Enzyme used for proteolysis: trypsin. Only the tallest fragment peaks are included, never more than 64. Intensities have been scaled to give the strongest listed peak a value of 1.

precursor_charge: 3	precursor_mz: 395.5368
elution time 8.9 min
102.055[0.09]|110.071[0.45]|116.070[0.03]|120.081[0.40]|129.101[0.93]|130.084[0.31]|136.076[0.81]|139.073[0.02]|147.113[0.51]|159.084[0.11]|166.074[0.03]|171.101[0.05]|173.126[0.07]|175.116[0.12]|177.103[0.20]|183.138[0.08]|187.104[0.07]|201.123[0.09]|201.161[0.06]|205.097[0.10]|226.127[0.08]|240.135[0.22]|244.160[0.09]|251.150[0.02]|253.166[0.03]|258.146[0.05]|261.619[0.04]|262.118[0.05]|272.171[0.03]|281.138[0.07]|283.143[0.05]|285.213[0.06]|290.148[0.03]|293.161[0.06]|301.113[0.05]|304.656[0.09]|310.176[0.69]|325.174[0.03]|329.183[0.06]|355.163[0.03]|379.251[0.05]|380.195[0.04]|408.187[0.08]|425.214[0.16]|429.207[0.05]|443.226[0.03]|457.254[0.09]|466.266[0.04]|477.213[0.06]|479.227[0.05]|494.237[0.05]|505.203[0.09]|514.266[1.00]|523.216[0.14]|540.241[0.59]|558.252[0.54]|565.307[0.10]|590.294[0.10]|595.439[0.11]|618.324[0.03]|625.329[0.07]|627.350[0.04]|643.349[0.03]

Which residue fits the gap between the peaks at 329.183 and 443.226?
Subtraction gives 114.043, which matches the residue mass of asparagine (N) (114.043).

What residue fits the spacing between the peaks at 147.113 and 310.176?
With a residue mass of 163.063, tyrosine (Y) matches the gap of 163.063.

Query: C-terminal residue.
Residue: lysine (K).

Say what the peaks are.
y1+ at 147.113; y2+ at 310.176; y4+ at 514.266; y5+ at 627.350; b2+ at 258.146; b3+ at 329.183; b4+ at 443.226; b5+ at 558.252; y1-H2O+ at 129.101; y1-NH3+ at 130.084; b2-H2O+ at 240.135; b4-H2O+ at 425.214; b5-H2O+ at 540.241; b8-H2O++ at 429.207; a1+ at 102.055; int(GF-CO) at 177.103; int(GF) at 205.097; int(AND) at 301.113; immonium F at 120.081; immonium Y at 136.076

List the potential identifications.
EKANDIGFYK
Certainty: 0.99

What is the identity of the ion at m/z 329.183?
Ion b3+ is the peak at m/z 329.183: the first 3 residues (EKA), charge 1+.